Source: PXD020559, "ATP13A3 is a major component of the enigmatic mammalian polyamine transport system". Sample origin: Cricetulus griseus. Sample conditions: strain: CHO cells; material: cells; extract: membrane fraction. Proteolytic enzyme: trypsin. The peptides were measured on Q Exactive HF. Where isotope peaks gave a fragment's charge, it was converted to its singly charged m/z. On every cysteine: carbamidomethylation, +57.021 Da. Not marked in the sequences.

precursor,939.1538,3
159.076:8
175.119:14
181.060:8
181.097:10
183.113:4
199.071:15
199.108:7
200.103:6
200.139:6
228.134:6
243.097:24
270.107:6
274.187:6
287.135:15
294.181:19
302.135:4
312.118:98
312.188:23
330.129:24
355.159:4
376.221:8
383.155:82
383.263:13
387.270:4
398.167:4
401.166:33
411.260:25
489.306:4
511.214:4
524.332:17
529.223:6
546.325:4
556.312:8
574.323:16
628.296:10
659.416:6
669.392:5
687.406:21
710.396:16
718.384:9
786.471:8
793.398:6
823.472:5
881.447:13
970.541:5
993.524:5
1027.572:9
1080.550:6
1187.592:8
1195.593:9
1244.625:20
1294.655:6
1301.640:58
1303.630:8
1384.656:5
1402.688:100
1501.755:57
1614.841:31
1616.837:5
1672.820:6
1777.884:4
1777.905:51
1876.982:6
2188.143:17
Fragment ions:
159.076 → internal SA
175.119 → y1
181.097 → internal PT-H2O
199.108 → internal PT
200.103 → internal AQ
200.139 → internal QV-CO
228.134 → internal QV
243.097 → b2
274.187 → y2
287.135 → internal SAQ
302.135 → a3
312.118 → b3-H2O
330.129 → b3
376.221 → internal LVY
383.155 → b4-H2O
387.270 → y3
401.166 → b4
411.260 → internal VPTL
489.306 → internal LVYL
511.214 → b5-H2O
524.332 → y4
529.223 → b5
574.323 → internal PTLVY
628.296 → b6
687.406 → internal PTLVYL
710.396 → y6
823.472 → y7
970.541 → y8
1027.572 → y9
1187.592 → y10
1244.625 → y11
1301.640 → y12
1384.656 → y13-H2O
1402.688 → y13
1501.755 → y14
1614.841 → y15
1777.905 → y16
1876.982 → y17
2188.143 → y20
Putative peptide: (ac)-AESAQVPTLVYLVTGGCGFLGEHIVR
Est. probability: 99%
PTMs: acetylation on the N-terminus
Error: +0.8 ppm
Share of listed intensity explained: 80%
Backbone bonds with an ion: 21 of 25
Protein: 3 beta-hydroxysteroid dehydrogenase type 7 (Hsd3b7, G3I7C5)
Location: 2-27
Taxon: Cricetulus griseus
Precursor neutral mass: 2814.440 Da